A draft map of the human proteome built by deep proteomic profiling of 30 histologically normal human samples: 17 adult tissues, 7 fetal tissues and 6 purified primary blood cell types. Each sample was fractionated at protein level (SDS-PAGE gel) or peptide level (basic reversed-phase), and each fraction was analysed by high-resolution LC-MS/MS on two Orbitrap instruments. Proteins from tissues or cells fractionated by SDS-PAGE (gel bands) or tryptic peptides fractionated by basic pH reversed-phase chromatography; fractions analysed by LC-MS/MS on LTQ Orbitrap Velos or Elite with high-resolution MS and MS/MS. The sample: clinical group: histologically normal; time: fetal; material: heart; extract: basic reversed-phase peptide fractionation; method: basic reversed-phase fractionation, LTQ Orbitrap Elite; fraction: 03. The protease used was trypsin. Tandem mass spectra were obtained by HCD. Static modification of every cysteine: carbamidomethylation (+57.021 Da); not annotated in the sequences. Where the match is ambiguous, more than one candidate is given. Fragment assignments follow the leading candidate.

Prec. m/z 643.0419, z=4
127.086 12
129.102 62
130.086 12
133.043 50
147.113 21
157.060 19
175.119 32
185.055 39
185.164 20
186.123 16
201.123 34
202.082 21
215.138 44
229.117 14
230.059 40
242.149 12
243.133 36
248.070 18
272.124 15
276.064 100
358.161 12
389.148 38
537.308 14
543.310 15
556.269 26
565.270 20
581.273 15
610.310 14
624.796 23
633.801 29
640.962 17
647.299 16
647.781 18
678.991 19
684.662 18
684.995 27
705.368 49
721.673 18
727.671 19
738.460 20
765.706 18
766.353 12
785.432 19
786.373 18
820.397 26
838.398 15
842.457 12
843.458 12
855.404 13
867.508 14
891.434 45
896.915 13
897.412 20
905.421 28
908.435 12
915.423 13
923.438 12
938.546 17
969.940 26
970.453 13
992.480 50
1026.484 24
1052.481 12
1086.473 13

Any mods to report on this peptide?
No reportable modification.

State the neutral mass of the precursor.
Result 2568.138 Da; calc: (m/z − 1.00728) × 4.

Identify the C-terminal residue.
Lysine (K)

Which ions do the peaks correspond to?
129.102,y1-H2O
130.086,y1-NH3
133.043,a1
147.113,y1
201.123,internal DL-CO
215.138,internal LE-CO
229.117,internal DL
243.133,internal LE
248.070,a2
276.064,b2
358.161,internal DLE
389.148,b3
556.269,y9-H2O 2+
565.270,y9 2+
624.796,y10-H2O 2+
633.801,y10 2+
684.662,y17 3+
684.995,y17 3+ isotope
705.368,y5
727.671,y18 3+
820.397,y6
891.434,y7
896.915,y15-NH3 2+
897.412,y15-NH3 2+ isotope
905.421,y15 2+
969.940,y16 2+
992.480,y8
1026.484,y17 2+

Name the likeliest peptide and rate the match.
CDLELETNGRDHHTADLCREK
Assignment confidence: 0.99

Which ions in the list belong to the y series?
y1, y5, y6, y7, y8, y9, y10, y15, y16, y17 and y18.